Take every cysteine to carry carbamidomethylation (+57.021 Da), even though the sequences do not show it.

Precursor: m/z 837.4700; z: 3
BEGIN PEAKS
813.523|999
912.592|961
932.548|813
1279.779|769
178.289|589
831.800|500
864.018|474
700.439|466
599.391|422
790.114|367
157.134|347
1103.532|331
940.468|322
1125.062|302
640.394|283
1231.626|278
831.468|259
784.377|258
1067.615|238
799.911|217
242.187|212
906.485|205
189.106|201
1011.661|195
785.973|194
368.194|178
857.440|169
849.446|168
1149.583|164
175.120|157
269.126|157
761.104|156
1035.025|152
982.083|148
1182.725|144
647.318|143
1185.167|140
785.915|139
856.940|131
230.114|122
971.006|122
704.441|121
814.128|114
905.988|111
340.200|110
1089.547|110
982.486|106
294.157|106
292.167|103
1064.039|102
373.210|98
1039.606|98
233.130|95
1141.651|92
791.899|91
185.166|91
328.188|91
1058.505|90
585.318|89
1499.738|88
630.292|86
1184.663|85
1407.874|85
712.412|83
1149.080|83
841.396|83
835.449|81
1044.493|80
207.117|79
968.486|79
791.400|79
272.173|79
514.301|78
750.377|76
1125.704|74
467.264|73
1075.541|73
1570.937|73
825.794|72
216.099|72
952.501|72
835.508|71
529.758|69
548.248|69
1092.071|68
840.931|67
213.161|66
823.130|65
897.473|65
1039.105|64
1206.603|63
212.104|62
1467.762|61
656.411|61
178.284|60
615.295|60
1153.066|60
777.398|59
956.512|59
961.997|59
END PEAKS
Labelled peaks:
y1	175.120
internal-VL-CO	185.166
b3-H2O	212.104
internal-VL	213.161
b3	230.114
internal-PGN	269.126
internal-YK	292.167
internal-VHG	294.157
internal-PGNV	368.194
internal-PGNVV	467.264
b6	548.248
y5	599.391
b7-NH3	630.292
y12(2+)	640.394
b7	647.318
y6	700.439
y13(2+)	704.441
b15(2+)	750.377
y21(3+)	761.104
b8	784.377
y14(2+)	785.973
y22(3+)	790.114
b16-NH3(2+)	791.400
b16-NH3(2+) isotope	791.899
b16(2+)	799.911
y7	813.523
prec-H2O(3+)	831.468
prec-NH3(3+)	831.800
y15(2+)	835.508
b17-NH3(2+)	840.931
b9	841.396
b17(2+)	849.446
y16(2+)	864.018
b18-NH3(2+)	897.473
b18(2+)	905.988
b18(2+) isotope	906.485
y8	912.592
y17(2+)	932.548
b10	940.468
b19(2+)	956.512
y18(2+)	982.083
y9	1011.661
y19(2+)	1039.105
y19(2+) isotope	1039.606
y20(2+)	1067.615
a11	1075.541
b11	1103.532
y10	1125.704
y11	1182.725
y22(2+)	1184.663
y22(2+) isotope	1185.167
b12	1231.626
y12	1279.779
y13	1407.874
b15	1499.738
y14	1570.937
Peptide: AASFGNVHGVYKPGNVVLTPTILR
How sure: very high
Molecular formula: C115H184N32O31; Calculated monoisotopic mass: 2509.3805 Da; Cleavages seen: 19 of 23; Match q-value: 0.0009; From protein: Fructose-bisphosphate aldolase class 2 (fbaA, P0AB72); Position in protein: 220-243; Measured neutral mass: 2509.388 Da; Cleavage: one end was not made by the enzyme

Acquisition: Biological source: Escherichia coli. Conditions of this sample: fraction: peptide SEC fraction 7. The protease used was trypsin. The peptide ions were fragmented by HCD; the mass spectrometer was Orbitrap Fusion Lumos.